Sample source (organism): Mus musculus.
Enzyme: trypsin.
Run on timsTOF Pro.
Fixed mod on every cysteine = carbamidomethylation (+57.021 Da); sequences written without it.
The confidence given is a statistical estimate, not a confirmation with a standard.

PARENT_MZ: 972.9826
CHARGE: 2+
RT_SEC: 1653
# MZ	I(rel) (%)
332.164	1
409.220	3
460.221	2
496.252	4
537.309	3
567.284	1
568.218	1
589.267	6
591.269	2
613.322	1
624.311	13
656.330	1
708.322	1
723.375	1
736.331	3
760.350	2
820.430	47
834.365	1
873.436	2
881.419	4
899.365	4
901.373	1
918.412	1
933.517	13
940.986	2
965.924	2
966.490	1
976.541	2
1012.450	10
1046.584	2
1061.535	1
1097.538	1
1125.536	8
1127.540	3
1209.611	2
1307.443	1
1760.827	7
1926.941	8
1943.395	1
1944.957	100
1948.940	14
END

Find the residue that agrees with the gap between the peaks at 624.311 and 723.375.
The difference is 99.064, which corresponds to valine (V), residue mass 99.068.

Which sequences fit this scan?
LAM(ox)QEFM(diox)ILPVGASSFR
Est. probability: 90%
Not ruled out: none found

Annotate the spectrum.
332.164 (b3), 409.220 (y3), 460.221 (b4), 496.252 (y4), 567.284 (y5), 589.267 (b5), 624.311 (y6), 723.375 (y7), 736.331 (b6), 820.430 (y8), 899.365 (b7), 933.517 (y9), 940.986 (p-CH4SO^2), 1012.450 (b8), 1046.584 (y10), 1061.535 (b9-CH4SO), 1097.538 (a9), 1125.536 (b9), 1209.611 (y11), 1760.827 (y15), 1944.957 (p)

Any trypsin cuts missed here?
None were missed.

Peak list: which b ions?
b3, b4, b5, b6, b7, b8 and b9.